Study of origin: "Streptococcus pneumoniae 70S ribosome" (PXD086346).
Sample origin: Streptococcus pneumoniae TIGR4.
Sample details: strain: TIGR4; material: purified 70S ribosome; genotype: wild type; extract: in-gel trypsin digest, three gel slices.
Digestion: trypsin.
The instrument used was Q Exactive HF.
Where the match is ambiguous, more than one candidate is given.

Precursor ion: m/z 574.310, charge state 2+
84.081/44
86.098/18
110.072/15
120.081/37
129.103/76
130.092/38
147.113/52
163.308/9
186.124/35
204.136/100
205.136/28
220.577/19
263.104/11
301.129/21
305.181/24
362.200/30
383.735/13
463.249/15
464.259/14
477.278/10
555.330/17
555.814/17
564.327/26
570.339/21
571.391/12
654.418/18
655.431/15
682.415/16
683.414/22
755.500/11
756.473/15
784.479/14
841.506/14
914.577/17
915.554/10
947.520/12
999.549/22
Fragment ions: y1 +K at 147.113; y2 +G at 204.136; y3 +T at 305.181; y4 +G at 362.200; y5 +T at 463.249; y1-H2O at 129.103; y2-H2O at 186.124; imm(K-NH3) at 84.081; imm(L/I) at 86.098
Peptide: AQILMGATGTGK
Confidence: probable
Molecular formula: C48H86N14O16S | Source protein: UvrABC system protein B (uvrB, Q54986) | Protein positions: 39-50 | Organism: Streptococcus pneumoniae | Precursor neutral mass: 1146.605 Da | Order not shown by the fragments: A1-A7